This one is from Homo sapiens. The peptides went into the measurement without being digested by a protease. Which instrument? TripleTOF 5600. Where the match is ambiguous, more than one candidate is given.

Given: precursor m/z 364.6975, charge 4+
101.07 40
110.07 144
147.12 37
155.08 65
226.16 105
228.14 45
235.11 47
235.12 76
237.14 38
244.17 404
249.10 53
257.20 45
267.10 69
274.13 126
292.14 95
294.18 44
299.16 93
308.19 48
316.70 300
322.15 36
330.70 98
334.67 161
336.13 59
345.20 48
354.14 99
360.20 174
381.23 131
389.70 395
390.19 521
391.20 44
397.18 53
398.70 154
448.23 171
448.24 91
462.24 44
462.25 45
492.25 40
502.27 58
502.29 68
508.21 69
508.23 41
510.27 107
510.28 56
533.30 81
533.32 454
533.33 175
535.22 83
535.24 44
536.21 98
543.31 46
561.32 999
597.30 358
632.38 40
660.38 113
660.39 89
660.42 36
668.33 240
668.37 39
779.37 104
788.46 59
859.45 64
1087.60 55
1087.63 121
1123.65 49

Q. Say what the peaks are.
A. 147.12 (y1 +K); 244.17 (y2 +P); 381.23 (y3 +H); 510.27 (y4 +E); 597.30 (y5 +S); 299.16 (y5++); 668.33 (y6 +A); 334.67 (y6++); 398.70 (y7++ +Q); 533.30 (y10++ +GLV); 155.08 (b2 +GP); 292.14 (b3 +H); 391.20 (b4 +V); 448.23 (b5 +G); 561.32 (b6 +L); 660.38 (b7 +V); 330.70 (b7++); 788.46 (b8 +Q); 859.45 (b9 +A); 226.16 (y2-H2O); 492.25 (y4-H2O); 779.37 (y7-NH3); 389.70 (y7-H2O++); 390.19 (y7-NH3++); 274.13 (b3-H2O); 543.31 (b6-H2O); 533.32 (a6); 632.38 (a7); 360.20 (p-H2O++++); 228.14 (internal VQ); 237.14 (internal HV); 336.13 (internal SEH-H2O); 354.14 (internal SEH); 101.07 (Q immonium); 110.07 (H immonium)

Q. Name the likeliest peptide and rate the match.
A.
1. GPHVGLVQASEHPK [very high, 99%]

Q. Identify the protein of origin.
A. Cochlin (COCH, O43405), residues 201 to 214.

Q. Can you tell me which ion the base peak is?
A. The peak at m/z 561.32 comes from b6, that is, the first 6 residues (GPHVGL), charge 1+.

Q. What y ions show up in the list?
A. y1, y2, y3, y4, y5, y6, y7 and y10.